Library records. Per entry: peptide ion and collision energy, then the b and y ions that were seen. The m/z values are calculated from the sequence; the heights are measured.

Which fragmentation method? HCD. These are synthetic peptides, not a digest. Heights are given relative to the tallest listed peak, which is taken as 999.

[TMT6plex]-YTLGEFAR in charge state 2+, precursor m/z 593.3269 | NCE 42
BEGIN PEAKS
  175.119 = 749 y1
  246.156 = 100 y2
  393.234 = 639 b1
  494.281 = 340 b2
  522.267 = 40 y4
  579.289 = 100 y5
  607.365 = 190 b3
  664.387 = 430 b4
  692.373 = 120 y6
  793.420 = 999 y7
  940.498 = 110 b6
  1011.535 = 110 b7
END PEAKS

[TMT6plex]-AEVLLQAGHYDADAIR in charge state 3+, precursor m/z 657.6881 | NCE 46
BEGIN PEAKS
  175.119 = 410 y1
  288.203 = 40 y2
  301.207 = 180 b1
  359.240 = 450 y3
  430.250 = 939 b2
  474.267 = 40 y4
  480.730 = 20 y8 2+
  529.318 = 999 b3
  545.304 = 300 y5
  642.402 = 849 b4
  660.331 = 130 y6
  755.486 = 220 b5
  823.394 = 180 y7
  883.545 = 80 b6
  954.582 = 30 b7
  960.453 = 30 y8
  1011.604 = 30 b8
  1017.475 = 40 y9
  1088.512 = 30 y10
END PEAKS

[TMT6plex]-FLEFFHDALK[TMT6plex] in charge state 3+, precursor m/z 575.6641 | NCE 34
BEGIN PEAKS
  376.276 = 509 y1
  377.239 = 50 b1
  406.745 = 609 y5 2+
  480.279 = 50 y6 2+
  489.360 = 440 y2
  490.323 = 50 b2
  525.784 = 270 b6 2+
  553.813 = 50 y7 2+
  560.397 = 779 y3
  583.298 = 909 b7 2+
  618.816 = 340 b8 2+
  619.365 = 430 b3
  674.877 = 20 y9 2+
  675.424 = 999 y4
  766.434 = 689 b4
  812.483 = 170 y5
  913.502 = 739 b5
  959.551 = 30 y6
  1235.662 = 10 y8
END PEAKS

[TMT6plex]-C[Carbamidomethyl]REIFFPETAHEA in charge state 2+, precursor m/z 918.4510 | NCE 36
BEGIN PEAKS
  356.156 = 999 y3
  541.786 = 162 b6 2+
  546.302 = 108 b2
  654.834 = 702 b8 2+
  705.358 = 783 b9 2+
  740.876 = 756 b10 2+
  754.337 = 162 y7
  809.406 = 486 b11 2+
  873.927 = 270 b12 2+
  935.497 = 108 b5
  1082.565 = 378 b6
  1308.661 = 432 b8
  1409.708 = 108 b9
  1480.746 = 675 b10
END PEAKS

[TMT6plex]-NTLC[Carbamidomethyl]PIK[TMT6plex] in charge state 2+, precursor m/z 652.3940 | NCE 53
BEGIN PEAKS
  344.213 = 999 b1
  376.276 = 639 y1
  445.261 = 759 b2
  489.360 = 90 y2
  558.345 = 230 b3
  586.413 = 220 y3
  718.376 = 70 b4
  746.443 = 40 y4
END PEAKS

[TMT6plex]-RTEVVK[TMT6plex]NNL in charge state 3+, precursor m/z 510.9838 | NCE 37
BEGIN PEAKS
  132.102 = 108 y1
  193.639 = 138 b1 2+
  244.163 = 92 b2 2+
  246.145 = 108 y2
  308.684 = 999 b3 2+
  358.219 = 215 b4 2+
  360.188 = 61 y3
  386.271 = 169 b1
  407.753 = 231 b5 2+
  458.295 = 446 y6 2+
  586.382 = 369 b6 2+
  616.362 = 154 b3
  643.403 = 338 b7 2+
  700.425 = 369 b8 2+
  715.430 = 154 b4
  717.446 = 477 y4
  814.498 = 154 b5
  816.514 = 231 y5
  915.582 = 138 y6
END PEAKS